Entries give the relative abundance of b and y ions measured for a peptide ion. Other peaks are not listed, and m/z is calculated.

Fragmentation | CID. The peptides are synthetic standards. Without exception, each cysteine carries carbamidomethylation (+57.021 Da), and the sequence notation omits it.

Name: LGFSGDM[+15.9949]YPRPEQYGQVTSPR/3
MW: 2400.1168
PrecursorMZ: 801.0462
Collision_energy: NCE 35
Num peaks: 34
272.172 2 y2
318.181 3 b3
359.204 3 y3
405.213 2 b4
460.251 6 y4
462.235 1 b5
559.320 9 y5
570.761 2 b10++
577.262 5 b6
631.312 5 y11++
683.808 4 b12++
687.378 4 y6
709.363 9 y12++
724.297 3 b7
744.400 74 y7
747.838 6 b13++
757.889 89 y13++
829.369 5 b14++
839.421 27 y14++
887.360 8 b8
907.463 6 y8
912.939 39 y15++
921.909 3 b16++
970.452 23 y16++
971.444 12 b17++
998.963 76 y17++
1021.967 4 b18++
1035.522 4 y9
1042.479 100 y18++
1065.484 1 b19++
1116.013 12 y19++
1140.514 3 b10
1144.524 24 y20++
1261.617 3 y11

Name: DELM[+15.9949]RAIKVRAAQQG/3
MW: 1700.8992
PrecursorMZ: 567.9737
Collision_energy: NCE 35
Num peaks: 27
204.098 3 y2
245.077 9 b2
331.152 2 b5++
332.156 1 y3
358.161 3 b3
365.204 1 y7++
366.671 4 b6++
423.213 3 b7++
429.251 4 y8++
474.231 2 y5
505.196 4 b4
521.312 1 y10++
536.795 11 b9++
599.362 3 y11++
614.845 8 b10++
630.332 6 y6
650.364 6 b11++
661.297 3 b5
672.880 2 y12++
685.882 14 b12++
729.400 26 y7
732.334 10 b6
749.912 100 b13++
813.941 3 b14++
845.419 15 b7
857.495 8 y8
973.514 1 b8

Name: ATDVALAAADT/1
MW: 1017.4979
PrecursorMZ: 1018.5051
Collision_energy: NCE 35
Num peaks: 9
458.225 2 b5
561.288 5 y6
571.309 10 b6
632.325 4 y7
642.346 32 b7
713.383 87 b8
731.393 2 y8
784.420 97 b9
899.447 100 b10

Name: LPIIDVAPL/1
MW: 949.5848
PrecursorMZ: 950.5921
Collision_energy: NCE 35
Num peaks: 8
324.228 5 b3
399.260 4 y4
552.339 6 b5
627.371 3 y6
651.408 22 b6
722.445 100 b7
819.497 3 b8
837.508 2 y8

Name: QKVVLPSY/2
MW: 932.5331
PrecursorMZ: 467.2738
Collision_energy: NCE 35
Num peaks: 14
182.081 14 y1
228.152 3 b4++
269.113 8 y2
333.221 3 b6++
356.229 2 b3
366.166 100 y3
376.737 9 b7++
455.298 16 b4
479.250 35 y4
568.382 35 b5
578.318 1 y5
665.434 4 b6
677.387 4 y6
752.466 13 b7

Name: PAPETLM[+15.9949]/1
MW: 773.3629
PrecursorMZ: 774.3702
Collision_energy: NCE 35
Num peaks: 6
380.185 3 y3
395.193 9 b4
496.240 6 b5
606.280 100 y5
609.324 26 b6
677.317 3 y6

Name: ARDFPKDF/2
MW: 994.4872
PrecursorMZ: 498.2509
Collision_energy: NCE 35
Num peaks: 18
166.086 3 y1
228.146 2 b2
245.624 4 b4++
281.113 13 y2
294.150 5 b5++
343.172 17 b3
358.198 11 b6++
384.682 2 y6++
409.208 4 y3
415.711 100 b7++
462.732 2 y7++
490.241 61 b4
506.261 5 y4
587.294 5 b5
653.329 9 y5
715.389 32 b6
768.356 2 y6
830.416 2 b7

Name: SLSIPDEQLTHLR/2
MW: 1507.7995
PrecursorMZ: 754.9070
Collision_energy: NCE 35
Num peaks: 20
288.203 6 y2
384.230 1 y6++
401.239 2 b4
425.262 4 y3
448.751 1 y7++
506.265 8 y8++
526.310 6 y4
554.791 53 y9++
611.309 12 b11++
639.394 3 y5
654.849 18 y11++
711.391 1 y12++
742.362 2 b7
767.452 4 y6
896.495 7 y7
1011.522 3 y8
1108.575 100 y9
1221.659 3 y10
1308.691 2 y11
1334.695 3 b12